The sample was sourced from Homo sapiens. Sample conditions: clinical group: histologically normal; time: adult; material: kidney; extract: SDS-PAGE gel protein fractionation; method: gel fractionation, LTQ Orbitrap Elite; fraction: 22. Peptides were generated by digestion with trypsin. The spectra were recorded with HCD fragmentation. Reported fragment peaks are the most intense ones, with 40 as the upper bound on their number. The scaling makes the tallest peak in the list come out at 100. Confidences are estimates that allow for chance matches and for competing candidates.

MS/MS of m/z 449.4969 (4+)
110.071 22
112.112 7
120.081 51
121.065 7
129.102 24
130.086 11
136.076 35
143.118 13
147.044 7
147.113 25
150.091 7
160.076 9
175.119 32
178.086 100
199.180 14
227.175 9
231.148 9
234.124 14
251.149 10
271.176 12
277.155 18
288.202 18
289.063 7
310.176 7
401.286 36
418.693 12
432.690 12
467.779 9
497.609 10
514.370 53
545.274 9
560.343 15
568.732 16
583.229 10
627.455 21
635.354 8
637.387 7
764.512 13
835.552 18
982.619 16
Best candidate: [+42.0106]-YVGGQEHFAHLLILR
How sure: 0.99
Calculated monoisotopic mass: 1793.9577 Da
Precursor error: +0.4 ppm
Explained intensity: 69%
Backbone bonds with an ion: 10 of 14
Organism: Homo sapiens
Measured neutral mass: 1793.958 Da
Residues whose order the peaks leave open: Y1-V2, G3-E6
Annotated peaks: 110.071 (Imm-H) | 120.081 (Imm-F) | 136.076 (Imm-Y) | 175.119 (y(1)) | 178.086 (a(1)) | 199.180 (int(LL-28)) | 227.175 (int(LL)) | 251.149 (int(HL)) | 271.176 (y(2)-17) | 277.155 (a(2)) | 288.202 (y(2)) | 401.286 (y(3)) | 497.609 (y(13)^3) | 514.370 (y(4)) | 560.343 (y(9)^2) | 627.455 (y(5)) | 764.512 (y(6)) | 835.552 (y(7)) | 982.619 (y(8))